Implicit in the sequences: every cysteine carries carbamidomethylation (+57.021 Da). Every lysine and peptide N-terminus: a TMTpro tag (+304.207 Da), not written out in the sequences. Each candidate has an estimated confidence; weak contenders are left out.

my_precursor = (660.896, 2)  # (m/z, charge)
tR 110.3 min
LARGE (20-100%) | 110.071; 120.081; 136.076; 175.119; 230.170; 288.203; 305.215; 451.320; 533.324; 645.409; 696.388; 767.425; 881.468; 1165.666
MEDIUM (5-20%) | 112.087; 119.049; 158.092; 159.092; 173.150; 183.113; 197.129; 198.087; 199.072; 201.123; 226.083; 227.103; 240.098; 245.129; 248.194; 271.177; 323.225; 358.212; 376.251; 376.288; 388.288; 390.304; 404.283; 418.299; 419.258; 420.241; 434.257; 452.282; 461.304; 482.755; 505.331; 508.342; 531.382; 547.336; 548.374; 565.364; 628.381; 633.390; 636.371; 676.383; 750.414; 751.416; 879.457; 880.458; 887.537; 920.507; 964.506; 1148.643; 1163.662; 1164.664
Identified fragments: 175.119 (y1) | 288.203 (y2) | 645.409 (y5) | 887.537 (y7) | 434.257 (b1) | 547.336 (b2) | 676.383 (b3) | 920.507 (b5) | 158.092 (y1-NH3) | 271.177 (y2-NH3) | 628.381 (y5-NH3) | 358.212 (internal-PFL) | 112.087 (immonium R-NH3) | 120.081 (immonium F) | 305.215 (intact tag)
Matches:
* ELEPFLLR - 0.98
Theoretical neutral mass: 1319.7774 Da | Matched intensity: 34% | Neutral mass: 1319.777 Da | Order not fixed by the main ion series: P4-F5

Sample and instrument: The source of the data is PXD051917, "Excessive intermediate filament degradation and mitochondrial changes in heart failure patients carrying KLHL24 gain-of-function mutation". The sample comes from Homo sapiens. The study asks how a gain-of-function mutation in the ubiquitin ligase adaptor KLHL24 causes heart failure. It compares patient-derived induced pluripotent stem cell cardiomyocytes carrying the mutation with gene-repaired isogenic controls by TMT proteomics, and patient left ventricle tissue with control tissue by label-free proteomics. Digestion was done with trypsin. The mass spectrometer used was Orbitrap Exploris 480, with HCD as the fragmentation method.